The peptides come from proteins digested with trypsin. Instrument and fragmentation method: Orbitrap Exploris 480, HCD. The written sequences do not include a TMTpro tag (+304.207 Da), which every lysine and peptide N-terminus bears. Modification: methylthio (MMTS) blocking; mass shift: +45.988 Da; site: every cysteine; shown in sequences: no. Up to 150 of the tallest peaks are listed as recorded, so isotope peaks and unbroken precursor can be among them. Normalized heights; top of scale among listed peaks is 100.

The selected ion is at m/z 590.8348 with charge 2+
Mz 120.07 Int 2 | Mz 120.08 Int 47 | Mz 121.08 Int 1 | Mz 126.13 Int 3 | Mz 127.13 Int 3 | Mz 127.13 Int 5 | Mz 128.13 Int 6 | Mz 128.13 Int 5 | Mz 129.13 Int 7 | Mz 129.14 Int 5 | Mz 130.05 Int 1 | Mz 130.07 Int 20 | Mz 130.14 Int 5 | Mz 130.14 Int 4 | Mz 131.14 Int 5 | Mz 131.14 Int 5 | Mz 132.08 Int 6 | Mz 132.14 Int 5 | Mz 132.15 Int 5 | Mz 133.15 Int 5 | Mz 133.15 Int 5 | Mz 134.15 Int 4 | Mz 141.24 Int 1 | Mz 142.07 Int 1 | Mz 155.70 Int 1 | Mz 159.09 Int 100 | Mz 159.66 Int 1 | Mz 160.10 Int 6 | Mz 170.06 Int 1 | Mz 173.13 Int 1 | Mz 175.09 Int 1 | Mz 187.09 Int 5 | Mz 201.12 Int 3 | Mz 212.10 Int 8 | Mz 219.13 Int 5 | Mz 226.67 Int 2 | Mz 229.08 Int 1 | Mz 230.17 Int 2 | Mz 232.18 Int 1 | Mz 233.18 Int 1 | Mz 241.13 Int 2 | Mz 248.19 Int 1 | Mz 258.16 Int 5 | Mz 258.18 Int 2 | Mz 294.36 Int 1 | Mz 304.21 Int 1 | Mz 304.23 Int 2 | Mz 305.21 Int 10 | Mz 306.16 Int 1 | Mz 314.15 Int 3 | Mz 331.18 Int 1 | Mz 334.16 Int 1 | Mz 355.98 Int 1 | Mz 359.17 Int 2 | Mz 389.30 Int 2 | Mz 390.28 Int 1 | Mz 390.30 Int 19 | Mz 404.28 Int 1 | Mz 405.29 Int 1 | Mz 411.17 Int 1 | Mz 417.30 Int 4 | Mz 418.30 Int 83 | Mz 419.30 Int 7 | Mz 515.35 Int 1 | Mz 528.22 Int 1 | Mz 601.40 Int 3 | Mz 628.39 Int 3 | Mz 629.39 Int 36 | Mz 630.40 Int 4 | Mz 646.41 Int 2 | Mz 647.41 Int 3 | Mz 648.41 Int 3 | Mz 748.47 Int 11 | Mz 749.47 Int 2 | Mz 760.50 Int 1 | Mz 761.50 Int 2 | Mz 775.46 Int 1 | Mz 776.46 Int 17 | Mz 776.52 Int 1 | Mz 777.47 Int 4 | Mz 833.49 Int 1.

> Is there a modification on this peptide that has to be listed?
No, none to report.

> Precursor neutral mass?
Neutral mass = 2 × (m/z − 1.00728) = 1179.655 Da.

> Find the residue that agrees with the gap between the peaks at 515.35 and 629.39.
A residue mass of 114.04, that of asparagine (N), matches the observed gap of 114.04.

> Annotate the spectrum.
159.09	immonium W
418.30	b1
120.08	immonium F
629.39	b3
390.30	a1
776.46	b4
748.47	a4
305.21	tag ion
212.10	internal-PN
129.13	reporter ion
419.30	b1 isotope
128.13	reporter ion
160.10	immonium W isotope
131.14	reporter ion
130.14	reporter ion
129.14	reporter ion
132.15	reporter ion
127.13	reporter ion
131.14	reporter ion
133.15	reporter ion
128.13	reporter ion
132.14	reporter ion
219.13	y2
133.15	reporter ion
630.40	b3 isotope
777.47	b4 isotope
134.15	reporter ion
130.14	reporter ion
126.13	reporter ion
127.13	reporter ion
601.40	a3
201.12	y2-H2O
749.47	a4 isotope
120.07	y1
359.17	internal-PNF
306.16	internal-FW-CO
121.08	immonium F isotope
515.35	b2
334.16	internal-FW

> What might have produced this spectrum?
1) IPNFWVT (95%)

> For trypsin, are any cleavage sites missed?
No, none.